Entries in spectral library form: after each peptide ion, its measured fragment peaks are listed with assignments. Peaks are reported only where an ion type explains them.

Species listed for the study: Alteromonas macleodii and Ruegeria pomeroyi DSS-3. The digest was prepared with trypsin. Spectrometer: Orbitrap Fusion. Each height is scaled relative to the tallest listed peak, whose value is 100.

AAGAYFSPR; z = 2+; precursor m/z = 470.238
158.092	16	y1-NH3
175.119	86	y1
200.103	80	b3
255.145	62	y2-NH3
271.139	10	b4
272.172	100	y2
292.129	10	internal-GAY
342.175	12	y3-NH3
359.203	39	y3
506.273	76	y4
669.335	77	y5
740.372	17	y6
797.394	78	y7
868.425	10	y8
Assignment confidence: confident

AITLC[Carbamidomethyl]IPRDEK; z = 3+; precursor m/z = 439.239
157.133	100	a2
185.128	18	b2
187.144	97	internal-IT-CO
197.128	5	internal-IT-H2O
215.139	18	internal-IT
246.127	26	internal-LC[Carbamidomethyl]-CO
254.161	4	internal-PR
258.144	21	y2-H2O
268.165	2	b3-H2O
274.122	11	internal-LC[Carbamidomethyl]
276.155	13	y2
286.176	2	b3
369.187	4	internal-PRD
375.168	13	internal-TLC[Carbamidomethyl]
459.229	11	y7++
498.230	3	internal-PRDE
515.771	8	y8++
527.277	2	internal-C[Carbamidomethyl]IPR
547.282	3	y4
566.294	10	y9++
626.327	6	y5-H2O
627.312	11	y5-NH3
644.335	70	y5
739.409	2	y6-H2O
757.419	27	y6
899.436	4	y7-H2O
900.429	6	y7-NH3
917.450	69	y7
1030.534	4	y8
Assignment confidence: confident

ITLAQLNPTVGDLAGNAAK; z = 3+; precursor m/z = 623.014
157.133	15	internal-LA-CO
171.113	31	internal-PT-CO
181.097	29	internal-PT-H2O
185.128	16	internal-LA
187.144	50	a2
197.128	26	b2-H2O
199.108	12	internal-PT
200.102	20	internal-AQ
201.123	15	y2-NH3
212.103	9	internal-NP
215.139	51	b2
218.150	14	y2
228.134	13	internal-LN
242.149	12	internal-QL
243.109	18	internal-AGN
272.124	9	internal-VGD
289.186	14	y3
310.212	30	b3-H2O
313.186	30	internal-LAQ
314.145	11	internal-AGNA
356.195	9	internal-QLN
399.264	11	b4
403.229	9	y4
427.230	12	internal-AQLN
460.251	51	y5
470.223	10	internal-PTVGD
509.310	12	b5-H2O
527.320	21	b5
531.288	50	y6
557.299	12	y12++
640.403	14	b6
644.374	28	y7
737.423	9	b7-NH3
754.445	21	b7
759.399	19	y8
816.420	100	y9
915.488	43	y10
1095.576	11	y12-H2O
1113.590	22	y12
Assignment confidence: confident